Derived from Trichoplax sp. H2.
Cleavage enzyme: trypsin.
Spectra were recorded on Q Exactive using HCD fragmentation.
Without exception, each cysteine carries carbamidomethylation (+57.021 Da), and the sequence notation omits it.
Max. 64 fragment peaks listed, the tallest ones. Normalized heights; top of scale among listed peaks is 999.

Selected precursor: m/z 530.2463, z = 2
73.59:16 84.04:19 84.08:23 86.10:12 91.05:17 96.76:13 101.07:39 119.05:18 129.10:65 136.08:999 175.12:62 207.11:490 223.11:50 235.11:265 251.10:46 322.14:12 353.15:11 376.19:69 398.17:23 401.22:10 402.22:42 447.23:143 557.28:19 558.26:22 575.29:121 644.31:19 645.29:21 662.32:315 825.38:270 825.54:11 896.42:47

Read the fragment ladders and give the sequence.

Precursor (2+) at m/z 530.2463: neutral mass 1058.478 Da.

y ladder, starting at 19.018 for water plus a proton, read from the C-terminus:
y1 175.12: +156.10 = R
y3 376.19: +201.07 = a gap consistent with N + S
y4 447.23: +71.04 = A
y5 575.29: +128.06 = Q
y6 662.32: +87.03 = S
y7 825.38: +163.06 = Y
y8 896.42: +71.04 = A
MH+ exceeds the last y ion by 163.07, corresponding to Y

b ladder (N-terminus first), start = proton (1.007):
b2 235.11: +234.10 = a gap consistent with A + Y, or F + S, or H + P
b3 398.17: +163.06 = Y

Sequence with mass gaps: YAYSQA<gap 201.07>R.

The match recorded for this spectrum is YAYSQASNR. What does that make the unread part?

SN weighs 201.075, for the gap of 201.07.
The whole peptide comes to 1058.478 Da, against 1058.478 measured.

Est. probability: 99%
Ions assigned:
136.08 → imm. Y
207.11 → a2
662.32 → y6
825.38 → y7
235.11 → b2
447.23 → y4
575.29 → y5
376.19 → y3
175.12 → y1
223.11 → internal YS-CO
896.42 → y8
251.10 → internal YS
101.07 → imm. Q
398.17 → b3
558.26 → y5-NH3
645.29 → y6-NH3
84.04 → imm. Q-NH3
644.31 → y6-H2O
557.28 → y5-H2O
322.14 → internal AYS